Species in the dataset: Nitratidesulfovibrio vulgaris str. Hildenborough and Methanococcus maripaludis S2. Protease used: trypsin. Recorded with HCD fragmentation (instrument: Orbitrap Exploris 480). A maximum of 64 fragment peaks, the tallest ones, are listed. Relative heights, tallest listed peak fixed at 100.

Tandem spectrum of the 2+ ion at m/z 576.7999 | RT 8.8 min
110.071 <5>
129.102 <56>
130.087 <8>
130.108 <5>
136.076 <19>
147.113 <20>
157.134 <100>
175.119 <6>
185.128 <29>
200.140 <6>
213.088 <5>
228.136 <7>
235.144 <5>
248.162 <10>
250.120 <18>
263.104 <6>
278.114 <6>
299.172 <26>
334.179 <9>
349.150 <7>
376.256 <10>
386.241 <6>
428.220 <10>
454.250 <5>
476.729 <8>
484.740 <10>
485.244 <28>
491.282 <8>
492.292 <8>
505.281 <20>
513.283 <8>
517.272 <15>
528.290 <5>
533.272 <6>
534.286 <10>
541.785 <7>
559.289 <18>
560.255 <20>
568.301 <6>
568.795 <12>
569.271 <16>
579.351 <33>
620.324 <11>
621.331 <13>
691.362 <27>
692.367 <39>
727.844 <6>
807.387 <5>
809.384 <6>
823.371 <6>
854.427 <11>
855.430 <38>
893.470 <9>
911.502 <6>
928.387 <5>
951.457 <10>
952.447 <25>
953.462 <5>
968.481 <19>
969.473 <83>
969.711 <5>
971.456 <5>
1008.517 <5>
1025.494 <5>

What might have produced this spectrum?
AINYAEDKTK
How sure: very strong, 99%

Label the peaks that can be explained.
147.113  y1
248.162  y2
376.256  y3
491.282  y4
620.324  y5
691.362  y6
854.427  y7
484.740  y8 2+
185.128  b2
299.172  b3
533.272  b5
129.102  y1-H2O
130.087  y1-NH3
157.134  a2
505.281  a5
349.150  internal NYA
136.076  imm. Y
130.108  y1-H2O M+1

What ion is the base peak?
Ion a2 is the peak at m/z 157.134: the first 2 residues (AI), charge 1+, minus CO.

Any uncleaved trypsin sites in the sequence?
The peptide has 1, after K8.

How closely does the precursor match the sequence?
Calculated m/z: 576.7984; error: +2.6 ppm.